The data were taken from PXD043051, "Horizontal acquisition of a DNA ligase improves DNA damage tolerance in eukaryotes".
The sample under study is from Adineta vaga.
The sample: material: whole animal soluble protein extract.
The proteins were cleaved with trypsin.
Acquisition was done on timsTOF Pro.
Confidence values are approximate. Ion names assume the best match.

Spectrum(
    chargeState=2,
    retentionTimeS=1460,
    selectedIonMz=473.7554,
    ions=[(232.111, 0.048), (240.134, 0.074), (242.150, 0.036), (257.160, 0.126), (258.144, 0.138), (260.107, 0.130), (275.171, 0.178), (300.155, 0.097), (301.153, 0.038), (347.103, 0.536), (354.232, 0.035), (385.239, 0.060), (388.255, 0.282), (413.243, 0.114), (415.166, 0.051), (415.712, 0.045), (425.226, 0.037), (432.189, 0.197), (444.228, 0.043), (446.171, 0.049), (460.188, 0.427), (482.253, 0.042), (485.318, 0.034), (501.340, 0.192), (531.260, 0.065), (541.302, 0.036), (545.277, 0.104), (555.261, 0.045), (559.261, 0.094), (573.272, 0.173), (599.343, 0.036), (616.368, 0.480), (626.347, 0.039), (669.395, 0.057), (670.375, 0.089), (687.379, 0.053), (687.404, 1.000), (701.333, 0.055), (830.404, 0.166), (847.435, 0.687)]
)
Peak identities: 275.171 y2 | 388.255 y3 | 501.340 y4 | 616.368 y5 | 687.404 y6 | 847.435 y7 | 260.107 b2 | 446.171 b4 | 257.160 y2-H2O | 258.144 y2-NH3 | 599.343 y5-NH3 | 669.395 y6-H2O | 670.375 y6-NH3 | 830.404 y7-NH3 | 415.712 y7-NH3^2 | 232.111 a2 | 242.150 internal IQ | 300.155 internal ADL | 347.103 internal C[+57.0215]AD | 413.243 internal ADLI | 460.188 internal C[+57.0215]ADL
ID: VC[+57.0215]ADLIQK, probability 99%
Modifications: carbamidomethylation on C2
Elemental formula: C40H71N11O13S
Calculated monoisotopic mass: 945.4954 Da
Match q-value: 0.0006